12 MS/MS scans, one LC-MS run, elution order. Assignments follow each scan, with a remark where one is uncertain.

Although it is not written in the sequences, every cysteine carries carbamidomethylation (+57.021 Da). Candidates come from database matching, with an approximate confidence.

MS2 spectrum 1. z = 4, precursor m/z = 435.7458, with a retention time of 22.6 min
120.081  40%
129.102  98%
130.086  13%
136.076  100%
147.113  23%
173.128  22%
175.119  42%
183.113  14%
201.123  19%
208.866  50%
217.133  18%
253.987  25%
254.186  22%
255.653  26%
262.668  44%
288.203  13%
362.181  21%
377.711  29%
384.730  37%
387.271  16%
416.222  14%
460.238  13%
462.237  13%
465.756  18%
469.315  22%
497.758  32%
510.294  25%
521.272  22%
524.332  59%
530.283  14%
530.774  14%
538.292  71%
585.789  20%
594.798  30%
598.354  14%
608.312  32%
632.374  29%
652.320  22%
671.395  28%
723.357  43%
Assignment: KVIQYLATVAGHSHSK as its M+1 isotope (prob. 0.90)
Modifications: none
Calculated monoisotopic mass: 1737.9526 Da
Ion assignments:
120.081  40% n/a
129.102  98% y1-H2O
130.086  13% y1-NH3
136.076  100% immonium Y
147.113  23% y1
173.128  22% n/a
175.119  42% n/a
183.113  14% n/a
201.123  19% n/a
208.866  50% n/a
217.133  18% n/a
253.987  25% n/a
254.186  22% n/a
255.653  26% n/a
262.668  44% n/a
288.203  13% n/a
362.181  21% y7²⁺
377.711  29% n/a
384.730  37% n/a
387.271  16% n/a
416.222  14% n/a
460.238  13% n/a
462.237  13% y9²⁺
465.756  18% n/a
469.315  22% b4
497.758  32% y10²⁺
510.294  25% n/a
521.272  22% n/a
524.332  59% n/a
530.283  14% n/a
530.774  14% n/a
538.292  71% n/a
585.789  20% n/a
594.798  30% n/a
598.354  14% n/a
608.312  32% n/a
632.374  29% b5
652.320  22% y6
671.395  28% n/a
723.357  43% y7

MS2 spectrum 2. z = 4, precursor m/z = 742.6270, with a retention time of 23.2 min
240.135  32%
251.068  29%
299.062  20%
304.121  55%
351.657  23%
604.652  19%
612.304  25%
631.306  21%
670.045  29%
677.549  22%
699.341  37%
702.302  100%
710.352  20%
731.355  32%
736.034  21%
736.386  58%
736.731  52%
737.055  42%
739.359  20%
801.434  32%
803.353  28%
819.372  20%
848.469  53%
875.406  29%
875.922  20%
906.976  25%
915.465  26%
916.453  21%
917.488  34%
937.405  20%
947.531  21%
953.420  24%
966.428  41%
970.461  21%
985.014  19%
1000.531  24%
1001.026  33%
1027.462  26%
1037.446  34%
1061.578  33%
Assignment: KTLKPEPVSEKGDGVYTVAYTPEDEGR as its M+2 isotope (prob. 0.60) or none of these (prob. 0.40)
Ion assignments:
240.135  32% n/a
251.068  29% n/a
299.062  20% n/a
304.121  55% n/a
351.657  23% y6²⁺
604.652  19% n/a
612.304  25% n/a
631.306  21% n/a
670.045  29% n/a
677.549  22% n/a
699.341  37% n/a
702.302  100% y6
710.352  20% n/a
731.355  32% n/a
736.034  21% n/a
736.386  58% n/a
736.731  52% n/a
737.055  42% n/a
739.359  20% n/a
801.434  32% n/a
803.353  28% y7
819.372  20% n/a
848.469  53% n/a
875.406  29% n/a
875.922  20% n/a
906.976  25% b17-NH3²⁺
915.465  26% n/a
916.453  21% n/a
917.488  34% n/a
937.405  20% n/a
947.531  21% n/a
953.420  24% n/a
966.428  41% y8
970.461  21% n/a
985.014  19% n/a
1000.531  24% b19²⁺
1001.026  33% b19²⁺ iso1
1027.462  26% n/a
1037.446  34% y9
1061.578  33% n/a

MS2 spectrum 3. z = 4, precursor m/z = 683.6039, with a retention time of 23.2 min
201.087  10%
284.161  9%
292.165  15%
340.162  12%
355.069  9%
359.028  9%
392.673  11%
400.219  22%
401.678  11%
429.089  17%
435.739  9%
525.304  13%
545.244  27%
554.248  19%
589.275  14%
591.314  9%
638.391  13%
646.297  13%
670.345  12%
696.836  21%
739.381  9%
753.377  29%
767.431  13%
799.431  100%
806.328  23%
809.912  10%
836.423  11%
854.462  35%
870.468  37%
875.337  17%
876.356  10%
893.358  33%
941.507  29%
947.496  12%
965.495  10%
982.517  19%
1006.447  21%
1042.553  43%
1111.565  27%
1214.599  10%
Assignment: RGDLM(ox)GCSITAAPNQIEAKGDLGLVK as its M+1 isotope (prob. 0.55) or none of these (prob. 0.45)
Ion assignments:
201.087  10% n/a
284.161  9% n/a
292.165  15% n/a
340.162  12% int PNQ
355.069  9% n/a
359.028  9% n/a
392.673  11% n/a
400.219  22% n/a
401.678  11% n/a
429.089  17% n/a
435.739  9% n/a
525.304  13% n/a
545.244  27% b10-H2O²⁺
554.248  19% b10²⁺
589.275  14% b5
591.314  9% n/a
638.391  13% n/a
646.297  13% b6
670.345  12% n/a
696.836  21% n/a
739.381  9% n/a
753.377  29% n/a
767.431  13% n/a
799.431  100% n/a
806.328  23% b7
809.912  10% n/a
836.423  11% n/a
854.462  35% y17-NH3²⁺
870.468  37% n/a
875.337  17% n/a
876.356  10% n/a
893.358  33% b8
941.507  29% n/a
947.496  12% n/a
965.495  10% n/a
982.517  19% n/a
1006.447  21% b9
1042.553  43% n/a
1111.565  27% n/a
1214.599  10% n/a

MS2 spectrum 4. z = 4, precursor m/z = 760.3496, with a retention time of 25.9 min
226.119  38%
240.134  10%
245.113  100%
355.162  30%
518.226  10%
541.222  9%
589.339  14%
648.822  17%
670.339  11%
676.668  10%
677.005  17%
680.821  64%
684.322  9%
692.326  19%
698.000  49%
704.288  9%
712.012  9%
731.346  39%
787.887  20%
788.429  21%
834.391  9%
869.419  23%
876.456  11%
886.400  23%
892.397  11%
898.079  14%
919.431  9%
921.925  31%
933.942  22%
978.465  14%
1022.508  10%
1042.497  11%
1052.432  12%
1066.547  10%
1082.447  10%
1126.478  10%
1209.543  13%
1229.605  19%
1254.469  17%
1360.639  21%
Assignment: M(ox)KEQYEEQLASAEEERESAVSEAYSK as its M+1 isotope (prob. 0.60) or none of these (prob. 0.40)
Ion assignments:
226.119  38% n/a
240.134  10% n/a
245.113  100% n/a
355.162  30% n/a
518.226  10% n/a
541.222  9% n/a
589.339  14% n/a
648.822  17% n/a
670.339  11% n/a
676.668  10% n/a
677.005  17% n/a
680.821  64% n/a
684.322  9% y6
692.326  19% n/a
698.000  49% n/a
704.288  9% n/a
712.012  9% n/a
731.346  39% n/a
787.887  20% n/a
788.429  21% n/a
834.391  9% n/a
869.419  23% n/a
876.456  11% n/a
886.400  23% y16²⁺
892.397  11% n/a
898.079  14% n/a
919.431  9% n/a
921.925  31% y17²⁺
933.942  22% n/a
978.465  14% y18²⁺
1022.508  10% n/a
1042.497  11% y19²⁺
1052.432  12% n/a
1066.547  10% n/a
1082.447  10% b8
1126.478  10% n/a
1209.543  13% n/a
1229.605  19% n/a
1254.469  17% n/a
1360.639  21% b12-CH4SO

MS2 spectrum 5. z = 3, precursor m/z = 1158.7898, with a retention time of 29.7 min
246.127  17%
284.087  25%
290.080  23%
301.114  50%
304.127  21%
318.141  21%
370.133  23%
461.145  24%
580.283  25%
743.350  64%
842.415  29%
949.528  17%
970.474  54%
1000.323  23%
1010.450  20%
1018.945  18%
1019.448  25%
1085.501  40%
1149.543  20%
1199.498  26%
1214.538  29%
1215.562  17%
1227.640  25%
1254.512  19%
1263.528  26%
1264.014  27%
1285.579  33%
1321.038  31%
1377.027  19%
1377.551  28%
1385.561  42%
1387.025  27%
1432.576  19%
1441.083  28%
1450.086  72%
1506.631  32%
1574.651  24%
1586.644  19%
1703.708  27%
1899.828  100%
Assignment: GNECIEEDECAEHPVECEAEDQVYNSFGR as its M+2 isotope (prob. 0.99)
Modifications: only the fixed ones
Calculated monoisotopic mass: 3471.3562 Da
Source protein: VWFD domain-containing protein (pdam_00007705, A0A3M6TZU2)
Protein positions: 928-956
Ion assignments:
246.127  17% n/a
284.087  25% b3-NH3
290.080  23% int EC
301.114  50% b3
304.127  21% n/a
318.141  21% n/a
370.133  23% n/a
461.145  24% b4
580.283  25% y5
743.350  64% y6
842.415  29% y7
949.528  17% n/a
970.474  54% y8
1000.323  23% n/a
1010.450  20% n/a
1018.945  18% y17²⁺
1019.448  25% y17²⁺ iso1
1085.501  40% y9
1149.543  20% n/a
1199.498  26% n/a
1214.538  29% y10
1215.562  17% n/a
1227.640  25% n/a
1254.512  19% y21-H2O²⁺
1263.528  26% y21²⁺
1264.014  27% n/a
1285.579  33% y11
1321.038  31% y22²⁺
1377.027  19% y23-NH3²⁺
1377.551  28% n/a
1385.561  42% y23²⁺
1387.025  27% n/a
1432.576  19% n/a
1441.083  28% y24-H2O²⁺
1450.086  72% y24²⁺
1506.631  32% y25²⁺
1574.651  24% y13
1586.644  19% y26²⁺
1703.708  27% y14
1899.828  100% y16

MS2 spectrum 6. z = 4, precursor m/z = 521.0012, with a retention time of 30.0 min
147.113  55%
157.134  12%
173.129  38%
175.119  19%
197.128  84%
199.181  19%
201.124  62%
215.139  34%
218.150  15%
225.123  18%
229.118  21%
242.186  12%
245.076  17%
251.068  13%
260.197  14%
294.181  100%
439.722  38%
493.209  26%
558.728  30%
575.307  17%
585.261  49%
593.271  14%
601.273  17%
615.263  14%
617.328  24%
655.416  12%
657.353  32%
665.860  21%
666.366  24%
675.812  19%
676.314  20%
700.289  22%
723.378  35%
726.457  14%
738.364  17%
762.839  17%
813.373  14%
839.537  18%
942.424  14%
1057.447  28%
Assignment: NADFDRHEMIIYEEVAK as its M+1 isotope (prob. 0.90)
Modifications: none
Calculated monoisotopic mass: 2078.9731 Da
Ion assignments:
147.113  55% y1
157.134  12% n/a
173.129  38% n/a
175.119  19% n/a
197.128  84% n/a
199.181  19% n/a
201.124  62% y2-NH3
215.139  34% n/a
218.150  15% y2
225.123  18% n/a
229.118  21% n/a
242.186  12% n/a
245.076  17% n/a
251.068  13% n/a
260.197  14% n/a
294.181  100% n/a
439.722  38% n/a
493.209  26% b8²⁺
558.728  30% b9²⁺
575.307  17% y5
585.261  49% n/a
593.271  14% n/a
601.273  17% n/a
615.263  14% b10²⁺
617.328  24% n/a
655.416  12% n/a
657.353  32% n/a
665.860  21% n/a
666.366  24% n/a
675.812  19% n/a
676.314  20% n/a
700.289  22% n/a
723.378  35% n/a
726.457  14% n/a
738.364  17% y6
762.839  17% n/a
813.373  14% n/a
839.537  18% n/a
942.424  14% n/a
1057.447  28% n/a

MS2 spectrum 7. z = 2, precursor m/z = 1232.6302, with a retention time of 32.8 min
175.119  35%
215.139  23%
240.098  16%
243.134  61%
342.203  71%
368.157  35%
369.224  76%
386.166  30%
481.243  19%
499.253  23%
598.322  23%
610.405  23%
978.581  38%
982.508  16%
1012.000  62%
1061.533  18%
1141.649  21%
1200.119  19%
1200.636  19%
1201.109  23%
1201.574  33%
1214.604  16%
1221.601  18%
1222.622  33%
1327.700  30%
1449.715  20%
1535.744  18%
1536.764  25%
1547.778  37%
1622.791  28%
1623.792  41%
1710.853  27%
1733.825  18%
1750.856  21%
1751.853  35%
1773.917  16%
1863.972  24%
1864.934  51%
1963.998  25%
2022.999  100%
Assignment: ELVVPSQYGYGEYPVGDKIPPR as its M+1 isotope (prob. 0.99)
Modifications: none
Calculated monoisotopic mass: 2462.2482 Da
Source protein: peptidylprolyl isomerase (PMEA_00033941, A0AAU9XYN6)
Protein positions: 100-121
Ion assignments:
175.119  35% y1
215.139  23% a2
240.098  16% n/a
243.134  61% b2
342.203  71% b3
368.157  35% n/a
369.224  76% y3
386.166  30% n/a
481.243  19% n/a
499.253  23% n/a
598.322  23% n/a
610.405  23% y5
978.581  38% y9
982.508  16% n/a
1012.000  62% y18²⁺
1061.533  18% y19²⁺
1141.649  21% y10
1200.119  19% n/a
1200.636  19% n/a
1201.109  23% n/a
1201.574  33% n/a
1214.604  16% n/a
1221.601  18% n/a
1222.622  33% n/a
1327.700  30% y12
1449.715  20% n/a
1535.744  18% n/a
1536.764  25% n/a
1547.778  37% y14
1622.791  28% n/a
1623.792  41% n/a
1710.853  27% y15
1733.825  18% n/a
1750.856  21% n/a
1751.853  35% n/a
1773.917  16% n/a
1863.972  24% n/a
1864.934  51% n/a
1963.998  25% n/a
2022.999  100% y18

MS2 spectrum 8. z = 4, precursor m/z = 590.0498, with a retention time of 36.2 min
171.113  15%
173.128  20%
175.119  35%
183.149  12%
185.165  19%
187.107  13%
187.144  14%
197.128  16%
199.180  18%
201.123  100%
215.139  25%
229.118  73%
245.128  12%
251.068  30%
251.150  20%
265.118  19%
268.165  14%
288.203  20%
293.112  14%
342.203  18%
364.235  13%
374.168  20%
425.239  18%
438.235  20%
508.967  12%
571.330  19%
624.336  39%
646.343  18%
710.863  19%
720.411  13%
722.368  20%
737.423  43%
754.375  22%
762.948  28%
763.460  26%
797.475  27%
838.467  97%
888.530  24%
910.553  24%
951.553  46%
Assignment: IHLLENESEELRSEIM(ox)ELR as its M+1 isotope (prob. 0.85) or none of these (prob. 0.15)
Modifications: oxidation on M16
Calculated monoisotopic mass: 2355.1740 Da
Ion assignments:
171.113  15% n/a
173.128  20% n/a
175.119  35% y1
183.149  12% n/a
185.165  19% n/a
187.107  13% n/a
187.144  14% n/a
197.128  16% n/a
199.180  18% n/a
201.123  100% n/a
215.139  25% n/a
229.118  73% n/a
245.128  12% n/a
251.068  30% n/a
251.150  20% b2
265.118  19% n/a
268.165  14% n/a
288.203  20% y2
293.112  14% n/a
342.203  18% n/a
364.235  13% b3
374.168  20% n/a
425.239  18% n/a
438.235  20% n/a
508.967  12% n/a
571.330  19% n/a
624.336  39% n/a
646.343  18% y10²⁺
710.863  19% y11²⁺
720.411  13% b6
722.368  20% n/a
737.423  43% n/a
754.375  22% y12²⁺
762.948  28% n/a
763.460  26% n/a
797.475  27% n/a
838.467  97% n/a
888.530  24% n/a
910.553  24% n/a
951.553  46% n/a

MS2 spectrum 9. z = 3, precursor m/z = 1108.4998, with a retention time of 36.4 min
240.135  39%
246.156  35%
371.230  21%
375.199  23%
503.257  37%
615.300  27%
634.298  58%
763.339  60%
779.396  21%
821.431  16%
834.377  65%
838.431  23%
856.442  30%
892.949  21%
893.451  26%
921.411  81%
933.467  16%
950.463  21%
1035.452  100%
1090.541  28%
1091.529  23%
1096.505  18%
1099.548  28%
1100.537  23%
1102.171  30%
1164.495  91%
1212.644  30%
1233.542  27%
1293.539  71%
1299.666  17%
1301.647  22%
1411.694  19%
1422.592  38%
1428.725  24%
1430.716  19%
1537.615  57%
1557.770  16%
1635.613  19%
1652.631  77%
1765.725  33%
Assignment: EKLEDQIKDLSEQLDDEEENSAEMQEAR as its M+2 isotope (prob. 0.98)
Modifications: none
Calculated monoisotopic mass: 3320.4838 Da
Source protein: Myosin motor domain-containing protein (pdam_00004233, A0A3M6UH47)
Protein positions: 899-926
Ion assignments:
240.135  39% b2-H2O
246.156  35% y2
371.230  21% b3
375.199  23% y3
503.257  37% y4
615.300  27% b5
634.298  58% y5
763.339  60% y6
779.396  21% n/a
821.431  16% n/a
834.377  65% y7
838.431  23% b7-H2O
856.442  30% b7
892.949  21% b15²⁺
893.451  26% b15²⁺ iso1
921.411  81% y8
933.467  16% n/a
950.463  21% b16²⁺
1035.452  100% y9
1090.541  28% n/a
1091.529  23% n/a
1096.505  18% n/a
1099.548  28% n/a
1100.537  23% n/a
1102.171  30% precursor-NH3³⁺
1164.495  91% y10
1212.644  30% b10
1233.542  27% y21²⁺
1293.539  71% y11
1299.666  17% b11
1301.647  22% n/a
1411.694  19% b12-NH3
1422.592  38% y12
1428.725  24% b12
1430.716  19% n/a
1537.615  57% y13
1557.770  16% n/a
1635.613  19% y14-NH3
1652.631  77% y14
1765.725  33% y15

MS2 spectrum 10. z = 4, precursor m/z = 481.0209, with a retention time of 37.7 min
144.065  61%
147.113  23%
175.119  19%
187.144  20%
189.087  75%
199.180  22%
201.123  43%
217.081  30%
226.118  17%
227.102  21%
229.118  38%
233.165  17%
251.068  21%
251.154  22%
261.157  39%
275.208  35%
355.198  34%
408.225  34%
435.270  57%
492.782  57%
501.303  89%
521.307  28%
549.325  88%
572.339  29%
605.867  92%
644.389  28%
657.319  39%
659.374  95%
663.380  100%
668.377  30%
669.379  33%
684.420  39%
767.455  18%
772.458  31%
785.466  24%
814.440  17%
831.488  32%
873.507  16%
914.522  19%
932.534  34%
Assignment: DTFGIRPLFTLSAPEKK as its M+1 isotope (prob. 0.99)
Modifications: none
Calculated monoisotopic mass: 1919.0516 Da
Source protein: Asparagine synthetase [glutamine-hydrolyzing] (PMEA_00014193, A0AAU9WZP7)
Protein positions: 193-209
Ion assignments:
144.065  61% n/a
147.113  23% y1
175.119  19% n/a
187.144  20% n/a
189.087  75% a2
199.180  22% n/a
201.123  43% n/a
217.081  30% b2
226.118  17% n/a
227.102  21% n/a
229.118  38% n/a
233.165  17% n/a
251.068  21% n/a
251.154  22% y4²⁺
261.157  39% n/a
275.208  35% y2
355.198  34% int PEK
408.225  34% n/a
435.270  57% n/a
492.782  57% n/a
501.303  89% y4
521.307  28% n/a
549.325  88% n/a
572.339  29% y5
605.867  92% n/a
644.389  28% n/a
657.319  39% n/a
659.374  95% y6
663.380  100% n/a
668.377  30% n/a
669.379  33% n/a
684.420  39% n/a
767.455  18% n/a
772.458  31% y7
785.466  24% n/a
814.440  17% n/a
831.488  32% n/a
873.507  16% y8
914.522  19% n/a
932.534  34% n/a

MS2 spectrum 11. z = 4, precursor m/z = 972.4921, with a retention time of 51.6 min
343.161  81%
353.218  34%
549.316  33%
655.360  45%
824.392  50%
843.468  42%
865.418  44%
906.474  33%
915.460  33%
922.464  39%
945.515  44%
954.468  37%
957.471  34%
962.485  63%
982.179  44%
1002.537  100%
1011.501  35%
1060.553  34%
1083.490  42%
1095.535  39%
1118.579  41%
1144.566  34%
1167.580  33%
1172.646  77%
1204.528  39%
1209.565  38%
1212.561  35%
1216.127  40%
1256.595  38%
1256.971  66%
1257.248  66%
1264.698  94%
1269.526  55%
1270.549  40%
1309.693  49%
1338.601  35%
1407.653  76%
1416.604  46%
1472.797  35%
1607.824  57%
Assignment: GVADIEDEINDGEPAQIDHLVFVVHGIGPIADLNFR as its M+2 isotope (prob. 0.50) or GVADIEDEIN(deam)DGEPAQIDHLVFVVHGIGPIADLNFR as its M+1 isotope (prob. 0.10) or none of these (prob. 0.40)
Ion assignments for the leading candidate:
343.161  81% b4
353.218  34% n/a
549.316  33% y4
655.360  45% y12²⁺
824.392  50% n/a
843.468  42% y23³⁺
865.418  44% n/a
906.474  33% n/a
915.460  33% n/a
922.464  39% n/a
945.515  44% y8
954.468  37% n/a
957.471  34% n/a
962.485  63% n/a
982.179  44% n/a
1002.537  100% y9
1011.501  35% n/a
1060.553  34% n/a
1083.490  42% n/a
1095.535  39% n/a
1118.579  41% n/a
1144.566  34% n/a
1167.580  33% n/a
1172.646  77% y11
1204.528  39% n/a
1209.565  38% n/a
1212.561  35% n/a
1216.127  40% n/a
1256.595  38% n/a
1256.971  66% n/a
1257.248  66% n/a
1264.698  94% y23²⁺
1269.526  55% n/a
1270.549  40% n/a
1309.693  49% y12
1338.601  35% n/a
1407.653  76% n/a
1416.604  46% n/a
1472.797  35% n/a
1607.824  57% n/a

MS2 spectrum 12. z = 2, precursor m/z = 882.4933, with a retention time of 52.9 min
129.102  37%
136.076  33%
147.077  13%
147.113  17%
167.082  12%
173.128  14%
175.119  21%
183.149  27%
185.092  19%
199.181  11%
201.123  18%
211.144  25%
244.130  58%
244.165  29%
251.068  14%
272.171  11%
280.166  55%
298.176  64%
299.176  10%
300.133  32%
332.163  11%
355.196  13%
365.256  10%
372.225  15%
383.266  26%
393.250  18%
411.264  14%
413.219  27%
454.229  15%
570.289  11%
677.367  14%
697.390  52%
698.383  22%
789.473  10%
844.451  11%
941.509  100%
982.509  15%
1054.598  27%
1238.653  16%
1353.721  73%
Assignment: LPSLPW(ox)LPFPLDQPK (prob. 0.55) or LPSLP(ox)WLPFPLDQPK (prob. 0.20) or none of these (prob. 0.25)
Ion assignments for the leading candidate:
129.102  37% y1-H2O
136.076  33% n/a
147.077  13% n/a
147.113  17% y1
167.082  12% int PS-H2O
173.128  14% int SL-CO
175.119  21% n/a
183.149  27% a2
185.092  19% int PS
199.181  11% n/a
201.123  18% int SL
211.144  25% b2
244.130  58% n/a
244.165  29% y2
251.068  14% n/a
272.171  11% n/a
280.166  55% b3-H2O
298.176  64% b3
299.176  10% n/a
300.133  32% int PW(ox)
332.163  11% n/a
355.196  13% y3-NH3
365.256  10% n/a
372.225  15% y3
383.266  26% a4
393.250  18% b4-H2O
411.264  14% b4
413.219  27% int LPW(ox)
454.229  15% int PLDQ
570.289  11% int PFPLD
677.367  14% y11²⁺
697.390  52% y6
698.383  22% n/a
789.473  10% n/a
844.451  11% y7
941.509  100% y8
982.509  15% n/a
1054.598  27% y9
1238.653  16% y10-H2O
1353.721  73% y11

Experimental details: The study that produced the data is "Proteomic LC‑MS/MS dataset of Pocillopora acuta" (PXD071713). This one is from Pocillopora acuta. The study asks which coral proteins change at the onset of metamorphosis, from swimming planula to the metamorphosis-committed settler (stage 4). Pools of larvae from distinct brooding Pocillopora acuta parent colonies were sampled at both stages to consider maternal carry-over effects. The sample: material: whole larvae (pool of 10); time: planula larva. The protease used was trypsin. Instrument used: Q Exactive HF. Fragmentation used: HCD.